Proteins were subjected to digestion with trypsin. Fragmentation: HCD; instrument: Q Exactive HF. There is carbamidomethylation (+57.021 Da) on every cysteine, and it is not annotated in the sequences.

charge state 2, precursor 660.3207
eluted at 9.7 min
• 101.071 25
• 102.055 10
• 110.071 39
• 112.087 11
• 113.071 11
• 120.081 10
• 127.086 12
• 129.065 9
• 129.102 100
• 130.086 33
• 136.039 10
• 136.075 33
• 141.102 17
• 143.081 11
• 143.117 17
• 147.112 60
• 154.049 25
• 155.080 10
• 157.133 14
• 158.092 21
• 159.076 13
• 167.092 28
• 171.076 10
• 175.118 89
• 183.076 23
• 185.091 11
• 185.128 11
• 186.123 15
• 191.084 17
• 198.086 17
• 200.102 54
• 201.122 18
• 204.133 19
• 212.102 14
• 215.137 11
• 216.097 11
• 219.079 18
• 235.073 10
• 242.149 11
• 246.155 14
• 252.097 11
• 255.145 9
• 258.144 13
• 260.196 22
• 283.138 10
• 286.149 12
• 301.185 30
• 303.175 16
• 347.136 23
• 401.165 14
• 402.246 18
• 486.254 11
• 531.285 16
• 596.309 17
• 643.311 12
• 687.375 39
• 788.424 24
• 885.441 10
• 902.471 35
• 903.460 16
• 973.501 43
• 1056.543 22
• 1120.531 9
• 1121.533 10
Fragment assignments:
175.118: y1
303.175: y2
402.246: y3
531.285: y4
687.375: y6
788.424: y7
902.471: y8
973.501: y9
1120.531: y10
200.102: b2
347.136: b3
158.092: y1-NH3
286.149: y2-NH3
885.441: y8-NH3
1056.543: y10-CH4SO
183.076: b2-NH3
283.138: b3-CH4SO
258.144: internal-TGV
101.071: immonium Q
102.055: immonium E
112.087: immonium R-NH3
1121.533: y10 M+1
Assignment: AQM(ox)ANTGVEVQR (0.99)
Molecular formula: C52H90N18O20S
Bonds covered: 9 of 11
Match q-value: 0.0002